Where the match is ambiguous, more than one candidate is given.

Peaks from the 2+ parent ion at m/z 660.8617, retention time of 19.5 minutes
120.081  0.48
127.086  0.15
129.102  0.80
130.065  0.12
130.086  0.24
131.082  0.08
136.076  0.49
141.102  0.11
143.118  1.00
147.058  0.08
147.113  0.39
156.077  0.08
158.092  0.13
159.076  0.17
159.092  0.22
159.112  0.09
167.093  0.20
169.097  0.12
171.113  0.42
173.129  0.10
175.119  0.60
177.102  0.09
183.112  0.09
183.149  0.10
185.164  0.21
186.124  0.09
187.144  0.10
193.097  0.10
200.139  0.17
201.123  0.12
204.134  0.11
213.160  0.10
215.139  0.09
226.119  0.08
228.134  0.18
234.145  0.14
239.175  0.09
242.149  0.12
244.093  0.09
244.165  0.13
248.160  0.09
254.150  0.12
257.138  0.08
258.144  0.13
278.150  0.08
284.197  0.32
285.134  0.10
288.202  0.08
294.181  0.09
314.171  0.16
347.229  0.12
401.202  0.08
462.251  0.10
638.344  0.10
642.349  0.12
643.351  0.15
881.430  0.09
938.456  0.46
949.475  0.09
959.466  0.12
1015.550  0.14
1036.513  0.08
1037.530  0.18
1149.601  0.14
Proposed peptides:
- VALVGD[+57.0215]AAGYVTK (prob. 70%)
Neutral mass: 1319.709 Da
Annotation: 147.113 (y1), 248.160 (y2), 347.229 (y3), 638.344 (y6), 881.430 (y8), 938.456 (y9), 1037.530 (y10), 171.113 (b2), 284.197 (b3), 129.102 (y1-H2O), 130.086 (y1-NH3), 143.118 (a2), 136.076 (immonium Y)

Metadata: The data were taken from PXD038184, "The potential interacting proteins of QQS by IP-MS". The biological material was derived from Arabidopsis thaliana. Recorded for this sample: material: anthers; time: flower stage 12-15; extract: immunoprecipitate. Proteolytic enzyme: trypsin. Instrument: LTQ, HCD.